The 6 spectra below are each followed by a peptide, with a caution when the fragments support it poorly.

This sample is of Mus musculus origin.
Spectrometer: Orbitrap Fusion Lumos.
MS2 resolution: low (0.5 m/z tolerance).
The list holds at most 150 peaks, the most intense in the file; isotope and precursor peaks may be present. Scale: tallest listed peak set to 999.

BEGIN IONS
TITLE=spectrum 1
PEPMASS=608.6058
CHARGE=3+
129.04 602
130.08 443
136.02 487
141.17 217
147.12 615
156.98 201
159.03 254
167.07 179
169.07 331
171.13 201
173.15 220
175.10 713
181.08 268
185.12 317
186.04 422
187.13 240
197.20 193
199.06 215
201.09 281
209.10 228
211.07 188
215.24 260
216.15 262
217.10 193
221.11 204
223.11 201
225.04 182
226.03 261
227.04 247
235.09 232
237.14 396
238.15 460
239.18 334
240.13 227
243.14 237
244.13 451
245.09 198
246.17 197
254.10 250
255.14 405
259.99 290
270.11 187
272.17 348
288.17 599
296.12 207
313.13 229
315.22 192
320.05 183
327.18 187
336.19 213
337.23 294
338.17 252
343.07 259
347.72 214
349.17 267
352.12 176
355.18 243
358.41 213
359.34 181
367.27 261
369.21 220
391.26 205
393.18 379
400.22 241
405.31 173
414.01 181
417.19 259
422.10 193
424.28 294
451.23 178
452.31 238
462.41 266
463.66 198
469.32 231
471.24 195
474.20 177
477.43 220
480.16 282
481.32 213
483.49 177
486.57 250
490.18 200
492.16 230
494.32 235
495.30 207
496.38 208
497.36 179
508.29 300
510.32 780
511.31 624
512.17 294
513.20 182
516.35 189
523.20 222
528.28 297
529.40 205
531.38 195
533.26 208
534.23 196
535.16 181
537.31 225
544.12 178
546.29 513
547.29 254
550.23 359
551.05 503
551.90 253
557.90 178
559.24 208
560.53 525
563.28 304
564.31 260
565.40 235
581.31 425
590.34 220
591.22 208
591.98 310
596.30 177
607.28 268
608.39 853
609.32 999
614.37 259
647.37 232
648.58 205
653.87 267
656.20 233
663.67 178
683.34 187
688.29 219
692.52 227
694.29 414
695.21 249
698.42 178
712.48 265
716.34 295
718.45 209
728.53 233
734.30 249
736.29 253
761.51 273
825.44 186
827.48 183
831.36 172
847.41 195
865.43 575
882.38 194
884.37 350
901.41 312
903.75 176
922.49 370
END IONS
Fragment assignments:
175.10  y(1) +R
288.17  y(2) +I
417.19  y(3) +E
546.29  y(4) +E
647.37  y(5) +T
244.13  b(2) +NE
343.07  b(3) +V
480.16  b(4) +H
581.31  b(5) +T
882.38  b(8) +MLG
716.34  y(6)-H3PO4
216.15  a(2)
315.22  a(3)
825.44  b(7) or b(14)++
Best candidate: NEVHTMLGQS[Phospho]TEEIR, strong; or NEVHTMLGQST[Phospho]EEIR, very weak
The peaks do not settle the modification site.
Mods: phosphorylation on S10; Mass error: +1.9 ppm; Cleavages seen: 10 of 14; Protein match: Apolipoprotein E (Apoe, P08226); Measured neutral mass: 1822.796 Da; Stretches of unproven order: N1-E2, M6-G8, Q9-S10

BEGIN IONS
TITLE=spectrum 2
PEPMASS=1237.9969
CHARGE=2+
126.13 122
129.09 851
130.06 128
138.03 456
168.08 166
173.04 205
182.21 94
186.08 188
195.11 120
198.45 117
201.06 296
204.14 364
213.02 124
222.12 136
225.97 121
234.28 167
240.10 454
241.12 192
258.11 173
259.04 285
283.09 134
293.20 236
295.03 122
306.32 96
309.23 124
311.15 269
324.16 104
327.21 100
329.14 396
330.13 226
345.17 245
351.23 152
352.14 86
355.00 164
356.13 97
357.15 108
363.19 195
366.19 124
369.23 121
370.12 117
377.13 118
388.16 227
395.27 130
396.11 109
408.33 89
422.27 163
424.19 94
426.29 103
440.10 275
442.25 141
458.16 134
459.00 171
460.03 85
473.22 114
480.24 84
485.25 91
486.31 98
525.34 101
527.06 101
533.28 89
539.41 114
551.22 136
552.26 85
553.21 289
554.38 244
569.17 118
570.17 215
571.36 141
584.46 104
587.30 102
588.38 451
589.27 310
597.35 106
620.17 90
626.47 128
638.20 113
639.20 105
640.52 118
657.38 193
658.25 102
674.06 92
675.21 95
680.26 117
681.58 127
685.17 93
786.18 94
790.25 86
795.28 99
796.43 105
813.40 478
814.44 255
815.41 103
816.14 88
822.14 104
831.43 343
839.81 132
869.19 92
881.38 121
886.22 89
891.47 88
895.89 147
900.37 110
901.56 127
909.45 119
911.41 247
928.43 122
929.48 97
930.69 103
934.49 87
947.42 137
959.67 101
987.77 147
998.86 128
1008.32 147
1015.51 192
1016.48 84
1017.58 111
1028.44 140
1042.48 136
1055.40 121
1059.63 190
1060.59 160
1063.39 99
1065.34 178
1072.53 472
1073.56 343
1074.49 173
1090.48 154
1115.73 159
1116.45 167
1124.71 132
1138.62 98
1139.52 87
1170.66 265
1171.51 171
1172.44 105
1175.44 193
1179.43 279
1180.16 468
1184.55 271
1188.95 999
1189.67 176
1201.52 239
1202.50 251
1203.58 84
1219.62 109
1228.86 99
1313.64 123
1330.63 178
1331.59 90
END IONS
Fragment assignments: nothing assigned
Best candidate: no confident match
Measured neutral mass: 2473.979 Da

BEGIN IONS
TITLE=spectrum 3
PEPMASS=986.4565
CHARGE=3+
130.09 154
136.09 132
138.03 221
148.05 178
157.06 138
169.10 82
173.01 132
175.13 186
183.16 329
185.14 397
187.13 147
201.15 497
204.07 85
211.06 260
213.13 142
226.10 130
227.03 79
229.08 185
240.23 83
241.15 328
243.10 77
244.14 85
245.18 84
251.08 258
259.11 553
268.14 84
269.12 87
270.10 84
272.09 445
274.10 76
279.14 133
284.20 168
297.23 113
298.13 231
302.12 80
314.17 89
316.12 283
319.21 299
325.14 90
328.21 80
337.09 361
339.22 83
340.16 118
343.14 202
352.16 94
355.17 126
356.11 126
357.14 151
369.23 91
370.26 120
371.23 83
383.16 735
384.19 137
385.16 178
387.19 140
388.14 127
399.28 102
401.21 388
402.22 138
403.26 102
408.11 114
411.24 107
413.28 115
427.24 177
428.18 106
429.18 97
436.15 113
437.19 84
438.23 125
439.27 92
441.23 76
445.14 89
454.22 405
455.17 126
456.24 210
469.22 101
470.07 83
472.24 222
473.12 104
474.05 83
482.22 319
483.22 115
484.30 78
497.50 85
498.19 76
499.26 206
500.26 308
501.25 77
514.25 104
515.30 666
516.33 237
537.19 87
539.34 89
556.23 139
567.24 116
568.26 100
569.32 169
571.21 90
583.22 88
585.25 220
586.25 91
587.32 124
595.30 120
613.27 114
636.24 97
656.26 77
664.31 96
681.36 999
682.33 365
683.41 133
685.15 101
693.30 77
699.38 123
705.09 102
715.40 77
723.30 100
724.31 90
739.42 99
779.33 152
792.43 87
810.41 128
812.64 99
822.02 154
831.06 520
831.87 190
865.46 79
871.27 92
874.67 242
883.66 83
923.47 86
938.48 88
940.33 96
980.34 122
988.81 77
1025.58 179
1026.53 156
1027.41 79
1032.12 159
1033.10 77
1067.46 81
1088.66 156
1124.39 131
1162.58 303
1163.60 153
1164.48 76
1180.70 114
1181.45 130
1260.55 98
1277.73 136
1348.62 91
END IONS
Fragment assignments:
175.13  y(1) +R
319.21  y(3) +GS
515.30  y(5) +PV
682.33  y(6) +S[Phospho]
779.33  y(7) +P
1260.55  y(11)
923.47  y(18)++
229.08  b(2) +EV
401.21  b(4) +GD
500.26  b(5) +V
613.27  b(6) +I
244.14  y(2)-H2O
664.31  y(6)-H2O
681.36  y(7)-H3PO4
810.41  y(8)-H3PO4
938.48  y(9)-H3PO4
1162.58  y(11)-H3PO4
988.81  y(20)-H3PO4++
268.14  b(3)-H2O
383.16  b(4)-H2O
482.22  b(5)-H2O
595.30  b(6)-H2O
201.15  a(2)
831.06  y(17)-H3PO4++ or y(16)++
1025.58  b(21)++ or y(10)-H3PO4
1348.62  y(13)-H3PO4 or b(27)++
384.19  b(4)-H2O isotope
402.22  b(4) isotope
483.22  b(5)-H2O isotope
501.25  b(5) isotope
516.33  y(5) isotope
683.41  y(6) isotope
1163.60  y(11)-H3PO4 isotope
Best candidate: EVGDVIALSDISPSGAADHSQEPS[Phospho]PVGSR, strong; or EVGDVIALSDISPSGAADHS[Phospho]QEPSPVGSR, very weak
The peaks do not settle the modification site.
Mods: phosphorylation on S24; Mass error: +0.9 ppm; Cleavages seen: 11 of 28; Protein match: Protein Aster-A (Gramd1a, Q8VEF1); Measured neutral mass: 2956.348 Da; Stretches of unproven order: E1-V2, G3-D4, A7-I11, S12-D18, H19-E22, P25-V26, G27-S28

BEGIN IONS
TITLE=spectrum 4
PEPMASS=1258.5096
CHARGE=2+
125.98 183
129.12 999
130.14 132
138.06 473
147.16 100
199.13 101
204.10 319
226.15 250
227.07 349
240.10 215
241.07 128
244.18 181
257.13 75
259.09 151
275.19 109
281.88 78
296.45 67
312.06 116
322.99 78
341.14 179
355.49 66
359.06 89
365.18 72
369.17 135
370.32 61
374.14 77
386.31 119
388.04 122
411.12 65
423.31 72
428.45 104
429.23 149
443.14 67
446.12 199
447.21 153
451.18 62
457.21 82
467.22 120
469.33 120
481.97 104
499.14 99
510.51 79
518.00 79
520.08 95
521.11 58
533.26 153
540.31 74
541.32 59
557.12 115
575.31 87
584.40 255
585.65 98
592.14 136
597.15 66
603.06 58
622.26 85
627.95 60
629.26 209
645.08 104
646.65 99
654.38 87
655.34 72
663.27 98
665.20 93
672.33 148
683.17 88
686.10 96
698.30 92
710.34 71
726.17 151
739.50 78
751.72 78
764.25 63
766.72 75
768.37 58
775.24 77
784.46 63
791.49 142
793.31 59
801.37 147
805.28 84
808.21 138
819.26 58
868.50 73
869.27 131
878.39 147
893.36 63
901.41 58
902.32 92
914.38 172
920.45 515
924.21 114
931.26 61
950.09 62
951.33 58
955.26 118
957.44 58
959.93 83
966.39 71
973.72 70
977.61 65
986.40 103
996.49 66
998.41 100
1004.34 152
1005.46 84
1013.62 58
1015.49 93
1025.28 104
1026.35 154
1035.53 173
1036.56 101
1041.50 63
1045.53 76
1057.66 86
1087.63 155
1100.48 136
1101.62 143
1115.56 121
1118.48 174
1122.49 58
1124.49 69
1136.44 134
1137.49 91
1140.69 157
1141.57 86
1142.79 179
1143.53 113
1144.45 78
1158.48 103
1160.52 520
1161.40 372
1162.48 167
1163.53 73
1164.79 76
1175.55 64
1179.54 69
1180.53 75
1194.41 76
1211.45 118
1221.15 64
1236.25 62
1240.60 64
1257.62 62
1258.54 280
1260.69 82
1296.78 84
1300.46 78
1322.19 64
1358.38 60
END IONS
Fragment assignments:
147.16  y(1) +K
275.19  y(2) +K
533.26  y(4) +EE
791.49  y(6) +EE
920.45  y(7) +E
1035.53  y(8) +D
575.31  b(5)
672.33  b(6) +P
801.37  b(7) +E
914.38  b(8) +I
1158.48  b(10) +ED
129.12  y(1)-H2O
257.13  y(2)-H2O
1260.69  y(11)-H3PO4
199.13  b(2)-H2O
429.23  b(4)-H2O
557.12  b(5)-H2O
654.38  b(6)-H2O
1026.35  b(9)-NH3
1240.60  b(11)-NH3
1015.49  a(9)
1036.56  y(8) isotope
Best candidate: ESDDKPEIEDVGS[Phospho]DEEEEEKK, very strong
Mods: phosphorylation on S13; Mass error: +1.4 ppm; Cleavages seen: 11 of 20; Protein match: Heat shock protein HSP 90-alpha (Hsp90aa1, P07901); Measured neutral mass: 2515.005 Da; Stretches of unproven order: E1-K5, E9-D10, V11-S13

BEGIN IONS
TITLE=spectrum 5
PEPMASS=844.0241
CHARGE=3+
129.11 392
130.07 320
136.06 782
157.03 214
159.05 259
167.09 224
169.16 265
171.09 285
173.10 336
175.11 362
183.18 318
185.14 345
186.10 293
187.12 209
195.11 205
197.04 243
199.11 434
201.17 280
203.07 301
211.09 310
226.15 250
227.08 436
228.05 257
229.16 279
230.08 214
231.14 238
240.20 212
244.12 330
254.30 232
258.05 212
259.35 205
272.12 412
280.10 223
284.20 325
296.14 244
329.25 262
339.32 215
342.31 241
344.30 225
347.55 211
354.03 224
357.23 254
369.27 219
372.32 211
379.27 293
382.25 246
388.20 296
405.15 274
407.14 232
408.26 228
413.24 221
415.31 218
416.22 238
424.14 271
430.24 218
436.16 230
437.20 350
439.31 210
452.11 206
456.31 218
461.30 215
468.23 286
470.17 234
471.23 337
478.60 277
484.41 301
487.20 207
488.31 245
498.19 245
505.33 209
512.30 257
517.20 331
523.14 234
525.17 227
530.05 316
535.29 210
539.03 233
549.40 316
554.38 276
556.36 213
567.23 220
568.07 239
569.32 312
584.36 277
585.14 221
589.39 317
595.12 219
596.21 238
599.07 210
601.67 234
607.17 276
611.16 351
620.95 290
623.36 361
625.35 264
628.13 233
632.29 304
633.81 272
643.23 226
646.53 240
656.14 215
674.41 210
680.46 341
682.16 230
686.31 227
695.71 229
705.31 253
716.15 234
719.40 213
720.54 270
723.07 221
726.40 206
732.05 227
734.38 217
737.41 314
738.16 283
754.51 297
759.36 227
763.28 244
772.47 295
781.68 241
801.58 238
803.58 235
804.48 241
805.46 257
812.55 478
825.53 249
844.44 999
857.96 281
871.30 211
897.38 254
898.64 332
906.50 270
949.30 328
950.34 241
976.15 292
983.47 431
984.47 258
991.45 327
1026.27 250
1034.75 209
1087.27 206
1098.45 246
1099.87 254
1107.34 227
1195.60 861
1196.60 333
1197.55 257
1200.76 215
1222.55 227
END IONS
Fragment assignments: nothing assigned
Best candidate: unassigned
Measured neutral mass: 2529.050 Da

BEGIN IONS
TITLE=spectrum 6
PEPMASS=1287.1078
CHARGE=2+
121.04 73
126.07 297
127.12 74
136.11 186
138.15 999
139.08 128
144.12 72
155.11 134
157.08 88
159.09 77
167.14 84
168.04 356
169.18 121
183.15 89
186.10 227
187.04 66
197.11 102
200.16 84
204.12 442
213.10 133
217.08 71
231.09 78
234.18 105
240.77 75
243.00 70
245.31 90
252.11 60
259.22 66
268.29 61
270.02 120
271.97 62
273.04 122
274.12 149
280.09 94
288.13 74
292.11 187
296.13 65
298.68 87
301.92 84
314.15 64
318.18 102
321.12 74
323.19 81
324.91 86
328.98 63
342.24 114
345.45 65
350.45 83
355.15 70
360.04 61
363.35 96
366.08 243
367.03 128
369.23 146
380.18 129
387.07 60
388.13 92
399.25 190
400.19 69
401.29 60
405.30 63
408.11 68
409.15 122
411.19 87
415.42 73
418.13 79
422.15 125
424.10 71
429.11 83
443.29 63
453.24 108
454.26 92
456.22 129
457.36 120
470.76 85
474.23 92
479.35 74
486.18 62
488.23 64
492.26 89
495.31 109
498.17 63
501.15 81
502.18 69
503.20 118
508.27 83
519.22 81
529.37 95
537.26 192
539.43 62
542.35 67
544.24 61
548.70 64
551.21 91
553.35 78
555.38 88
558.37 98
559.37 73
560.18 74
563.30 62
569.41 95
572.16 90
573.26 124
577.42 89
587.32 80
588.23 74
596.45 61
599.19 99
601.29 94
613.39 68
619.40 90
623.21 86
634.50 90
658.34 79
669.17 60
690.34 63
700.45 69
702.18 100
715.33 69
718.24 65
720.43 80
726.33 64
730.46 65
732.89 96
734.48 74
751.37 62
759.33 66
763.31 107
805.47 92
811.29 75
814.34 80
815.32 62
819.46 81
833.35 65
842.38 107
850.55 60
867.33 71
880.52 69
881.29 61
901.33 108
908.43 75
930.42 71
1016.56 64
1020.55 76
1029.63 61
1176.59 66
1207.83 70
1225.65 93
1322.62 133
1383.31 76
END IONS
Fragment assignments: nothing assigned
Best candidate: no peptide assigned
Measured neutral mass: 2572.201 Da